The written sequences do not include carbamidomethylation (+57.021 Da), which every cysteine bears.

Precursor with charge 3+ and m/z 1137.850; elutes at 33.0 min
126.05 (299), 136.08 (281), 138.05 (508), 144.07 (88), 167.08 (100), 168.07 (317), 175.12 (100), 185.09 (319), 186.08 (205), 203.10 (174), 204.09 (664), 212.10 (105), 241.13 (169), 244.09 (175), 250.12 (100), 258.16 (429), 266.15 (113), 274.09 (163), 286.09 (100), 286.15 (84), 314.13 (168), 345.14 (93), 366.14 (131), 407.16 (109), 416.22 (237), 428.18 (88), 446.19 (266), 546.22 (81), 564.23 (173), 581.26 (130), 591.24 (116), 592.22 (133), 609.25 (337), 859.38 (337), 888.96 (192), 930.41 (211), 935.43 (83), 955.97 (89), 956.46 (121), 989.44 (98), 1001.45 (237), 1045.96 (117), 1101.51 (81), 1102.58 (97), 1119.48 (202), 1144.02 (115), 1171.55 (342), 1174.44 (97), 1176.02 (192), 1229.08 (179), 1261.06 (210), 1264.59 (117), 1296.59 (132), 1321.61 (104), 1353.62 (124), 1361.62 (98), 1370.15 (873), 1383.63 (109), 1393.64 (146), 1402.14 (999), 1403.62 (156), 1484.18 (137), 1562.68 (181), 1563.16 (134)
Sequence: TTENYPNAGLIM[Oxidation]NYCRNPDAVAAPYCYTR - high, 99%
Chemical formula: C146H219N41O48S3
Calculated mass: 3410.5118 Da
Bonds covered: 14 of 28
Protein's organism: Homo sapiens
Neutral mass: 3410.528 Da
Assignments:
* 136.08 = immonium Y
* 175.12 = y1
* 185.09 = b2-H2O
* 203.10 = b2
* 212.10 = int. PN
* 244.09 = int. EN
* 258.16 = y2-H2O
* 314.13 = b3-H2O
* 345.14 = int. TEN
* 428.18 = b4-H2O
* 446.19 = b4
* 581.26 = y4-H2O
* 591.24 = b5-H2O
* 592.22 = b5-NH3
* 609.25 = b5
* 859.38 = y6
* 930.41 = y7
* 1001.45 = y8
* 1045.96 = y17 2+
* 1119.48 = y18 2+
* 1144.02 = y19-CH4SO 2+
* 1171.55 = y10
* 1176.02 = y19 2+
* 1264.59 = y22-CH4SO 2+
* 1296.59 = y22 2+
* 1321.61 = b12
* 1353.62 = y23 2+
* 1370.15 = y24-CH4SO 2+
* 1383.63 = y12
* 1393.64 = y24-NH3 2+
* 1402.14 = y24 2+

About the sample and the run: Biological source: Homo sapiens. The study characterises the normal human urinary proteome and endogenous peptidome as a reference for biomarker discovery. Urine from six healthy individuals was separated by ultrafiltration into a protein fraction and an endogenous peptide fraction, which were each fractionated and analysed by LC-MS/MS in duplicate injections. The sample: material: urine; clinical group: healthy; extract: protein fraction (ultrafiltration retentate, digested); fraction: fraction 6; method: LC-MS/MS, Q Exactive. Precursors were fragmented using HCD.